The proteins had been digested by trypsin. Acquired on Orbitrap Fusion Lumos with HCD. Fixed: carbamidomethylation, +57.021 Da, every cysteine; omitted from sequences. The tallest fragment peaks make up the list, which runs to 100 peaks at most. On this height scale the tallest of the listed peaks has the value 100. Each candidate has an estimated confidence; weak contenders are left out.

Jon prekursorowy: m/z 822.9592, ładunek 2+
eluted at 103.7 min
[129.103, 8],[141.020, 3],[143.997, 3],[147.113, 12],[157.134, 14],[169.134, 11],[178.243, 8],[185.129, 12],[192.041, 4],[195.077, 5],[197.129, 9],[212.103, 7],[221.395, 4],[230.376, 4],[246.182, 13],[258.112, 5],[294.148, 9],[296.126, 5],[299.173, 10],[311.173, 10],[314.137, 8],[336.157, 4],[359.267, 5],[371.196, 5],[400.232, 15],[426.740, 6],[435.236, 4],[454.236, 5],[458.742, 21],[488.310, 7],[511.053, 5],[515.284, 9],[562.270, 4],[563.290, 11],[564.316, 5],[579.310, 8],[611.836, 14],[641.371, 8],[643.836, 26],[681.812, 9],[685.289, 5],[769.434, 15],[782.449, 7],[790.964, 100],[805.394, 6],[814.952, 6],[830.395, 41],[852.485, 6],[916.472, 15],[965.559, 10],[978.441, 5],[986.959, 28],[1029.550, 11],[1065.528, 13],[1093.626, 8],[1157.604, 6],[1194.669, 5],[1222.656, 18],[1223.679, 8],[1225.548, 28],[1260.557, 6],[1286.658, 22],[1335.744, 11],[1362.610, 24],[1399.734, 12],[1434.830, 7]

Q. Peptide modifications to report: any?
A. Yes. Mods: oxidation on M8.

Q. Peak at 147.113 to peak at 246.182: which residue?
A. The gap is 99.069, which matches valine (V), residue mass 99.068.

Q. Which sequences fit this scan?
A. RVQSGIQM[Oxidation]LQEIVK (0.99)

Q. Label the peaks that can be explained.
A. y1-H2O 129.103, y1 147.113, y2 246.182, y3 359.267, int LQE 371.196, b8 2+ 458.742, y4 488.310, b9 2+ 515.284, b10 2+ 579.310, b6 641.371, b11 2+ 643.836, b7 769.434, parent-CH4SO 2+ 790.964, b8 916.472, b9-CH4SO 965.559, b9 1029.550, b10 1157.604, b11-CH4SO 1222.656, b11 1286.658, b12-CH4SO 1335.744, b12 1399.734
Looks chimeric with: AINPVPTDPSIHCGSVCVYPQR/3 at m/z 823.07, with b2 185.129, b3 299.173, y3 400.232, y10 1225.548, y11 1362.610